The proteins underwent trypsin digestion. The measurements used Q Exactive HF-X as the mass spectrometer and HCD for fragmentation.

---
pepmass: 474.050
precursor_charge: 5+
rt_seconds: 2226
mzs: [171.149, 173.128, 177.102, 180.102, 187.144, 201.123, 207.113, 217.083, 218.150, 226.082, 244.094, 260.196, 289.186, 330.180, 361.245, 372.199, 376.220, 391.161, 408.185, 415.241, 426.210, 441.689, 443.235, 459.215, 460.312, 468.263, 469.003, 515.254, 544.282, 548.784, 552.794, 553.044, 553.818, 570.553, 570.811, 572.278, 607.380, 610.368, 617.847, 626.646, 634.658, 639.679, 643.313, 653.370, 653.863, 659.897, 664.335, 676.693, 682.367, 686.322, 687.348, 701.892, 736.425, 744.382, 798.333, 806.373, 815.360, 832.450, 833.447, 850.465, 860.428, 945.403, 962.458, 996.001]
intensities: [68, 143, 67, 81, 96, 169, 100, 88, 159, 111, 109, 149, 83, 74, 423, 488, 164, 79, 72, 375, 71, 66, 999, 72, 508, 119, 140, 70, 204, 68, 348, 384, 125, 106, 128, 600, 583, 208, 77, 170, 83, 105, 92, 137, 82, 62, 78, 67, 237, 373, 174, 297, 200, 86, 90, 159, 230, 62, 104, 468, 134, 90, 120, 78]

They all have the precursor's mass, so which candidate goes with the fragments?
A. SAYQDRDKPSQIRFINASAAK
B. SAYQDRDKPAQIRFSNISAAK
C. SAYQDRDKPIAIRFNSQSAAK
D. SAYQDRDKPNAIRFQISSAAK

Pick B, SAYQDRDKPAQIRFSNISAAK. Per candidate, the matched b and y ions number 11 for A, 14 for B, 10 for C and 10 for D.

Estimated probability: 0.99
Fragment ions:
* 218.150 = y2
* 289.186 = y3
* 376.220 = y4
* 553.818 = y10++
* 617.847 = y11++
* 653.370 = y12++
* 701.892 = y13++
* 468.263 = y13+++
* 639.679 = y17+++
* 682.367 = y18+++
* 687.348 = b12++
* 626.646 = b16+++
* 996.001 = b17++
* 664.335 = b17+++
* 201.123 = y2-NH3
* 180.102 = y4-NH3++
Likely interfering peptide: RTNAENEFVTIK, 3+, precursor 474.58. Ions: y2 260.196, y3 361.245, b3 372.199, b4 443.235, y4 460.312, b5 572.278, y5 607.380, b6 686.322, y6 736.425, b7 815.360, y7 850.465